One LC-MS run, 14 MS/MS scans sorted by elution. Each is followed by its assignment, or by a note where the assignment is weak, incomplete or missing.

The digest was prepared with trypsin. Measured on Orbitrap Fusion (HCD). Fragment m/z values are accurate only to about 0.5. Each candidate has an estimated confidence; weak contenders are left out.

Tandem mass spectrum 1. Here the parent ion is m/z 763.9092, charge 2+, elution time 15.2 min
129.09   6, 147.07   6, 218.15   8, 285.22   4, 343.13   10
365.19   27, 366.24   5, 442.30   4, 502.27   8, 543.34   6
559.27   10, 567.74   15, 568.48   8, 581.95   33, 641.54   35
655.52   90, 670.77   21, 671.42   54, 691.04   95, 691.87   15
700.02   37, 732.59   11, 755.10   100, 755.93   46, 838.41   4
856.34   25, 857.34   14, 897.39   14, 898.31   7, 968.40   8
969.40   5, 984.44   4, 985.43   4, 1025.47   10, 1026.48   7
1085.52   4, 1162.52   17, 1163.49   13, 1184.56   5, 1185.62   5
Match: AN(deam)RVTKPEAGHFAK (confidence 0.98)
Formula: C67H107N21O20
Precursor mass error: +2.4 ppm
Explained intensity: 77%
Measured neutral mass: 1525.804 Da
Annotation:
- 147.07: y1
- 218.15: y2
- 365.19: y3
- 502.27: y4
- 559.27: y5
- 856.34: y8
- 984.44: y9
- 1085.52: y10
- 1184.56: y11
- 670.77: y12++
- 343.13: b3
- 442.30: b4
- 671.42: b6
- 897.39: b8
- 968.40: b9
- 1025.47: b10
- 1162.52: b11
- 581.95: b11++
- 655.52: b12++
- 691.04: b13++
- 129.09: y1-H2O
- 838.41: y8-H2O
- 755.10: prec-H2O++
- 366.24: y3 isotope
- 857.34: y8 isotope
- 898.31: b8 isotope
- 969.40: b9 isotope
- 1026.48: b10 isotope
- 1163.49: b11 isotope

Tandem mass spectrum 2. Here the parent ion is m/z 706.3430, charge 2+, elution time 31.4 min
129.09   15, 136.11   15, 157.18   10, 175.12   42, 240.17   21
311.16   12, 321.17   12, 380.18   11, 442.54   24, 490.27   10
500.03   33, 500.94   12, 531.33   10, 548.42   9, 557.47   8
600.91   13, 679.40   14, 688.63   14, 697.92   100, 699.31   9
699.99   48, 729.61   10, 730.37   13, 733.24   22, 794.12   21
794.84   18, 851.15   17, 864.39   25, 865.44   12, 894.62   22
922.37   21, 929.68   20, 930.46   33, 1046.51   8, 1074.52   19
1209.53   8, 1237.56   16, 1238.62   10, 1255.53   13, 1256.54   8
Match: RGFEGGQ(deam)MPLYR (confidence 0.98)
Formula: C62H94N18O18S
Precursor mass error: +0.0 ppm
Explained intensity: 40%
Measured neutral mass: 1410.671 Da
Annotation:
- 175.12: y1
- 548.42: y4
- 679.40: y5
- 865.44: y7
- 922.37: y8
- 1255.53: y11
- 490.27: b4
- 733.24: b7
- 864.39: b8
- 1074.52: b10
- 1237.56: b11
- 157.18: y1-H2O
- 321.17: y2-NH3
- 531.33: y4-NH3
- 129.09: a1
- 1046.51: a10
- 1209.53: a11
- 136.11: imm Y
- 1238.62: b11 isotope
- 1256.54: y11 isotope

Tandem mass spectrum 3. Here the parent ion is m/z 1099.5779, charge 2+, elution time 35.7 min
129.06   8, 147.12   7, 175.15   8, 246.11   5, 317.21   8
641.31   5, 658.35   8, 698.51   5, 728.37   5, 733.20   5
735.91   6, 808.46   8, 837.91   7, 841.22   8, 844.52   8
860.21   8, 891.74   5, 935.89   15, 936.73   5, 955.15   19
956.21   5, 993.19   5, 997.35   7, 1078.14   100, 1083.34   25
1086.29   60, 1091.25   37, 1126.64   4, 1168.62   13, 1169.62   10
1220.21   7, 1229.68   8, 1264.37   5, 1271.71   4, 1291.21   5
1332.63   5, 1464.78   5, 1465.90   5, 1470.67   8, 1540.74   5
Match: VASK(carb)LADLRGQNEDQNVGIK (confidence 0.20); or (carb)-VASKLADLRGQNEDQNVGIK (confidence 0.20)
These differ only in where the modification sits.
Measured neutral mass: 2197.141 Da
Annotation, taking the likeliest candidate:
- 147.12: y1
- 317.21: y3
- 658.35: y6
- 1470.67: y13
- 735.91: y13++
- 728.37: b7
- 1540.74: b14
- 129.06: y1-H2O
- 641.31: y6-NH3
- 1126.64: y10-H2O

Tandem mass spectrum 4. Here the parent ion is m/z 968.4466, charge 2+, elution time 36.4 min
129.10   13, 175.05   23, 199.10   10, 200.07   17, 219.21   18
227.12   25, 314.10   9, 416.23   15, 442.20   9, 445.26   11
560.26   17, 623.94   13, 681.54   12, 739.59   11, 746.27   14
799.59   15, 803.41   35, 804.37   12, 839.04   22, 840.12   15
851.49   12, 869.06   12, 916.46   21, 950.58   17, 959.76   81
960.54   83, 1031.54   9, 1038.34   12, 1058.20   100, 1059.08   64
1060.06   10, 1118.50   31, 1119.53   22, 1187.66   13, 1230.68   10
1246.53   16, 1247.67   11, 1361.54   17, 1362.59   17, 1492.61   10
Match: QAMEDN(deam)KSDIGWGSQIR (confidence 0.95)
Formula: C80H126N24O30S
Precursor mass error: -0.3 ppm
Explained intensity: 48%
Measured neutral mass: 1934.879 Da
Annotation:
- 175.05: y1
- 416.23: y3
- 560.26: y5
- 746.27: y6
- 803.41: y7
- 916.46: y8
- 1031.54: y9
- 1118.50: y10
- 1246.53: y11
- 623.94: y11++
- 1361.54: y12
- 681.54: y12++
- 869.06: y15++
- 200.07: b2
- 314.10: b3-NH3
- 442.20: b4-H2O
- 1492.61: a14
- 959.76: prec-H2O++
- 804.37: y7 isotope
- 1119.53: y10 isotope
- 1247.67: y11 isotope
- 1362.59: y12 isotope

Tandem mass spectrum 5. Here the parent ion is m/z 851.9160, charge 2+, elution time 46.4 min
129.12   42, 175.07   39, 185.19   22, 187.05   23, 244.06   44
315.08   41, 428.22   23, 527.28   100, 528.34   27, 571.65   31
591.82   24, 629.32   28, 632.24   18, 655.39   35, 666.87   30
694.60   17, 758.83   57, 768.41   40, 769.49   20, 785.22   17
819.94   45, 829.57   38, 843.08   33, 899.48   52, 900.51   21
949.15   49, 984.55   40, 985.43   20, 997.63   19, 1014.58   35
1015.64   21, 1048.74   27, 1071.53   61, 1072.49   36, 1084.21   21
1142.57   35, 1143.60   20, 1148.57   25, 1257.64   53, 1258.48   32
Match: ADGAMDAGN(deam)MLKPALAR (confidence 0.90)
Formula: C70H119N21O24S2
Precursor mass error: -0.2 ppm
Explained intensity: 68%
Measured neutral mass: 1701.817 Da
Annotation:
- 175.07: y1
- 527.28: y5
- 655.39: y6
- 768.41: y7
- 899.48: y8
- 1014.58: y9
- 1071.53: y10
- 1142.57: y11
- 571.65: y11++
- 1257.64: y12
- 629.32: y12++
- 758.83: y15++
- 187.05: b2
- 244.06: b3
- 315.08: b4
- 632.24: b7
- 428.22: b5-H2O
- 843.08: prec-H2O++
- 528.34: y5 isotope
- 769.49: y7 isotope
- 900.51: y8 isotope
- 1015.64: y9 isotope
- 1072.49: y10 isotope
- 1143.60: y11 isotope
- 1258.48: y12 isotope

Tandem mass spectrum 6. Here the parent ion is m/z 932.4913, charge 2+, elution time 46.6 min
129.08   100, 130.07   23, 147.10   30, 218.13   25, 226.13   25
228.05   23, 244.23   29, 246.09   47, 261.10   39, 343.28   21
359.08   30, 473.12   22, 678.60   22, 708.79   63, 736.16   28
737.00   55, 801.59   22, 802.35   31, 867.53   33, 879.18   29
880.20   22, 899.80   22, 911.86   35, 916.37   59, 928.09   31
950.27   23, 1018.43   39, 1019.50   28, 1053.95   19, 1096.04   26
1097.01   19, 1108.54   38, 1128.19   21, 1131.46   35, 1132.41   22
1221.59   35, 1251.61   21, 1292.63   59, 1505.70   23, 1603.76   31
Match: NMINVALNN(deam)GTLQHPVK (confidence 0.75); or NMINVALNNGTLQ(deam)HPVK (confidence 0.10); or NMINVALN(deam)NGTLQHPVK (confidence 0.10)
These differ only in where the modification sits.
Measured neutral mass: 1862.968 Da
Annotation, taking the likeliest candidate:
- 147.10: y1
- 246.09: y2
- 343.28: y3
- 1108.54: y10
- 1221.59: y11
- 1292.63: y12
- 1505.70: y14
- 359.08: b3
- 473.12: b4
- 129.08: y1-H2O
- 228.05: b2-H2O
- 218.13: a2

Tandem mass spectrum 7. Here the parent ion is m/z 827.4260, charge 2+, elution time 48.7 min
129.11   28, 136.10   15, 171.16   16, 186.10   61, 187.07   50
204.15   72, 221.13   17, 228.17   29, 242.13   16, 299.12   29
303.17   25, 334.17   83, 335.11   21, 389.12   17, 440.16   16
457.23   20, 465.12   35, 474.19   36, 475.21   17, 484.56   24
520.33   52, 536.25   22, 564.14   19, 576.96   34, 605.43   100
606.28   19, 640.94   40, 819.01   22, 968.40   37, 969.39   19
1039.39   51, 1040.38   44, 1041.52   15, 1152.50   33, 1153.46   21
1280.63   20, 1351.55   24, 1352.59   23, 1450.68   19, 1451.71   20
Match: KDVNPDEAVAIGAAVQG (confidence 0.99)
Formula: C70H116N20O26
Precursor mass error: +0.3 ppm
Explained intensity: 56%
Measured neutral mass: 1652.837 Da
Peptide ends: one end was not made by the enzyme
Annotation:
- 204.15: y2
- 303.17: y3
- 457.23: b4
- 968.40: b9
- 1039.39: b10
- 520.33: b10++
- 1152.50: b11
- 576.96: b11++
- 605.43: b12++
- 1280.63: b13
- 640.94: b13++
- 1351.55: b14
- 1450.68: b15
- 186.10: y2-H2O
- 440.16: b4-NH3
- 536.25: b5-H2O
- 969.39: b9 isotope
- 1153.46: b11 isotope
- 1352.59: b14 isotope
- 1451.71: b15 isotope

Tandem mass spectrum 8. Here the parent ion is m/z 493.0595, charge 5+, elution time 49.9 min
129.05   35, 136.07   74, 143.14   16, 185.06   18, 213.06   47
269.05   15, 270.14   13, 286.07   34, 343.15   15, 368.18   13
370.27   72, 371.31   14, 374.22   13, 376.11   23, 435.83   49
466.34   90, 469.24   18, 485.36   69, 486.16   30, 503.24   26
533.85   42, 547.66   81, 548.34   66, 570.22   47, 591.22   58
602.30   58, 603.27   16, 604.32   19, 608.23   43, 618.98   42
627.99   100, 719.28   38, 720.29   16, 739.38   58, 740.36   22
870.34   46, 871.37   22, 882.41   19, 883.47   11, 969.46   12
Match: RDATFKPDYLDGLVMHVEK(ac)GK (confidence 0.85)
Formula: C110H173N29O33S
Precursor mass error: +5.7 ppm
Explained intensity: 66%
Measured neutral mass: 2460.261 Da
Annotation:
- 374.22: y3
- 503.24: y4
- 602.30: y5
- 739.38: y6
- 370.27: y6++
- 870.34: y7
- 969.46: y8
- 485.36: y8++
- 570.22: y10++
- 627.99: y11++
- 343.15: b3
- 591.22: b5
- 719.28: b6
- 466.34: b8++
- 547.66: b9++
- 604.32: b10++
- 129.05: a1 or y1-H2O
- 136.07: imm Y
- 603.27: y5 isotope
- 720.29: b6 isotope
- 740.36: y6 isotope
- 871.37: y7 isotope

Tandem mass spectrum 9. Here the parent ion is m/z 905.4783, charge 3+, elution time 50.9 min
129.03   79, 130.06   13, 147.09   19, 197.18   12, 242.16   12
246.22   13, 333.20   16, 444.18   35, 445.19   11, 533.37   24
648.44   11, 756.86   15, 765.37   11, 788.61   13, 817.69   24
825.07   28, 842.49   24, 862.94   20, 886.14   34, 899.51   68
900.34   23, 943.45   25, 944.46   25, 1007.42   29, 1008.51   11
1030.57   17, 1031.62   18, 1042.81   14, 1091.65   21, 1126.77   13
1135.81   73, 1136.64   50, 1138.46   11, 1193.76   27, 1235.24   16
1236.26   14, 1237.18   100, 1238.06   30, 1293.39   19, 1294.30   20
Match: KISN(deam)GEGVERVFQTHSPVVDSISVK selected as M+1 (confidence 0.90)
Formula: C118H193N33O40
Explained intensity: 54%
Measured neutral mass: 2713.413 Da (M+1 peak)
Annotation:
- 147.09: y1
- 246.22: y2
- 333.20: y3
- 533.37: y5
- 648.44: y6
- 943.45: y9
- 1030.57: y10
- 1042.81: y19++
- 1135.81: y21++
- 825.07: y23+++
- 1293.39: y24++
- 242.16: b2
- 444.18: b4
- 842.49: b15++
- 886.14: b16++
- 756.86: b21+++
- 129.03: y1-H2O
- 1126.77: y21-H2O++
- 765.37: b14-NH3++ or b14-H2O++
- 899.51: prec-H2O+++
- 445.19: b4 isotope

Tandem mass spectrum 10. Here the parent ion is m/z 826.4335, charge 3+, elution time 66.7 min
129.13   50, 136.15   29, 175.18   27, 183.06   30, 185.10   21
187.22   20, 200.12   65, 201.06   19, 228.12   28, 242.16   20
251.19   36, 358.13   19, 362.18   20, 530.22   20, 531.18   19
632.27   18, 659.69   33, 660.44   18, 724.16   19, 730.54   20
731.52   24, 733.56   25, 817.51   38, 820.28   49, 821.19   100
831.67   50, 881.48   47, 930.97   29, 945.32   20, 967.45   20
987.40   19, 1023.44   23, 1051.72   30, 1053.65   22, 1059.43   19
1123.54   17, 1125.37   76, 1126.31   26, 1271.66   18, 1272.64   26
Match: QVFGGQVVGQALYAAKETVPEER selected as M+1 (confidence 0.85); or QVFGGQVVGQ(deam)ALYAAKETVPEER (confidence 0.05)
A deamidated peptide is hard to tell from a heavier isotope of the unmodified one.
Formula: C110H174N30O35
Explained intensity: 42%
Measured neutral mass: 2476.279 Da (M+1 peak)
Annotation, taking the likeliest candidate:
- 175.18: y1
- 530.22: y4
- 730.54: y6
- 987.40: y8
- 831.67: y15++
- 930.97: y17++
- 1023.44: y19++
- 1051.72: y20++
- 1125.37: y21++
- 228.12: b2
- 358.13: b3-NH3
- 1053.65: b11-H2O
- 200.12: a2
- 820.28: prec-H2O+++
- 136.15: imm Y

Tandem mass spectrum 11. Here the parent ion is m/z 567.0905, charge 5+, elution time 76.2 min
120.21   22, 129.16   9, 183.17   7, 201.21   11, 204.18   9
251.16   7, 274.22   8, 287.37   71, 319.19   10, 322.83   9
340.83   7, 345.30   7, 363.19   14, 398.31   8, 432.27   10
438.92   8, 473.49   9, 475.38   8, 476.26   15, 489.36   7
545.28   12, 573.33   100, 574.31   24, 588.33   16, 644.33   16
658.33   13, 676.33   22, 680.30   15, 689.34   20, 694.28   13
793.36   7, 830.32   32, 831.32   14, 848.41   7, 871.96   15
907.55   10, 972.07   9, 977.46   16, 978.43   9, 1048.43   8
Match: RHEAWITLEKAYEDAETVTGVIN(deam)GK (confidence 0.90)
Formula: C125H195N33O42
Precursor mass error: +0.8 ppm
Explained intensity: 30%
Measured neutral mass: 2830.416 Da
Annotation:
- 204.18: y2
- 319.19: y3
- 432.27: y4
- 588.33: y6
- 689.34: y7
- 345.30: y7++
- 545.28: y11++
- 848.41: y16++
- 680.30: b5
- 340.83: b5++
- 793.36: b6
- 871.96: b14++
- 907.55: b15++
- 972.07: b16++
- 658.33: y13-H2O++
- 476.26: b4-H2O
- 129.16: a1

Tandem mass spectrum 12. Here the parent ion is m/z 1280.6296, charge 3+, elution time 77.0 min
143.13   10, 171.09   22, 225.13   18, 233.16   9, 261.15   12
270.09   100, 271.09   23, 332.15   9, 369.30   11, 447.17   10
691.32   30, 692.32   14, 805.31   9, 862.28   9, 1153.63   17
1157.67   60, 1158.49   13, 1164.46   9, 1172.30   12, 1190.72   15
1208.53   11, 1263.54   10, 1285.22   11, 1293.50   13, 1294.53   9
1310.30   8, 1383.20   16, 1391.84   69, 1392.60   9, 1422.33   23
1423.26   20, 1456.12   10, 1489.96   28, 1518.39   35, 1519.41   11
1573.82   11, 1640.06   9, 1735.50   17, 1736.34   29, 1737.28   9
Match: unassigned
Measured neutral mass: 3838.867 Da

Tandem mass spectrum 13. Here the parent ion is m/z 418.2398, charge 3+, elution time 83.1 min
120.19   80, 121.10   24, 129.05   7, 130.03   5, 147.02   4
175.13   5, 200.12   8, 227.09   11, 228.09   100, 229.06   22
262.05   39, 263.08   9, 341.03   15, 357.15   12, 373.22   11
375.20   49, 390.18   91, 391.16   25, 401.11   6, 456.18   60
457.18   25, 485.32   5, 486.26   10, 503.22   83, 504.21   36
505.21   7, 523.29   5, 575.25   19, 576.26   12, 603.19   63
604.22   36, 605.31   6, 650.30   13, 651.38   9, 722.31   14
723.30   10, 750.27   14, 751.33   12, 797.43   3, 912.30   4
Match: (carb)-ALLDFFLSRK (confidence 0.90)
Formula: C59H93N15O15
Precursor mass error: +0.0 ppm
Explained intensity: 60%
Measured neutral mass: 1251.698 Da
Annotation:
- 147.02: y1
- 390.18: y3
- 503.22: y4
- 650.30: y5
- 797.43: y6
- 912.30: y7
- 228.09: b2
- 341.03: b3
- 456.18: b4
- 603.19: b5
- 750.27: b6
- 129.05: y1-H2O
- 373.22: y3-NH3
- 485.32: y4-H2O
- 486.26: y4-NH3
- 200.12: a2
- 391.16: y3 isotope
- 457.18: b4 isotope
- 504.21: y4 isotope

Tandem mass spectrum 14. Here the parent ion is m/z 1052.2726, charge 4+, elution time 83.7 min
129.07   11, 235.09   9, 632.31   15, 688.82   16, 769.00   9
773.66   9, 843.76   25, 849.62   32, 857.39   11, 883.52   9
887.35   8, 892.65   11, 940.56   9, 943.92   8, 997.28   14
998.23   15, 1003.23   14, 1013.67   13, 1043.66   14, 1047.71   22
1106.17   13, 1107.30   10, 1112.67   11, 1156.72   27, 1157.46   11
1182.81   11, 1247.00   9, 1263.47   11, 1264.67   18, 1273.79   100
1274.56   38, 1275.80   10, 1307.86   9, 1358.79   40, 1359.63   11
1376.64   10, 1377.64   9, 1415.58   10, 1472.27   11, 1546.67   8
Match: ERPGVMFADMELIGIPHTIVLGDRNLDNDDIEYKYR selected as M+1 (confidence 0.50); or ERPGVMFADMELIGIPHTIVLGDRN(deam)LDNDDIEYKYR (confidence 0.20); or ERPGVMFADMELIGIPHTIVLGDRNLDN(deam)DDIEYKYR (confidence 0.15)
A deamidated peptide is hard to tell from a heavier isotope of the unmodified one.
Measured neutral mass: 4205.061 Da (M+1 peak)
Annotation, taking the likeliest candidate:
- 857.39: y13++
- 1106.17: y18++
- 1156.72: y19++
- 1273.79: y21++
- 849.62: y21+++
- 887.35: y22+++
- 1358.79: y23++
- 1415.58: y24++
- 1472.27: y25++
- 1003.23: b9
- 1263.47: b11
- 632.31: b11++
- 1376.64: b12
- 688.82: b12++
- 1546.67: b14
- 998.23: b18++
- 1247.00: b23++
- 883.52: b24+++
- 1264.67: y21-H2O++
- 943.92: y24+++ or y15++
- 1047.71: prec-H2O++++
- 1377.64: b12 isotope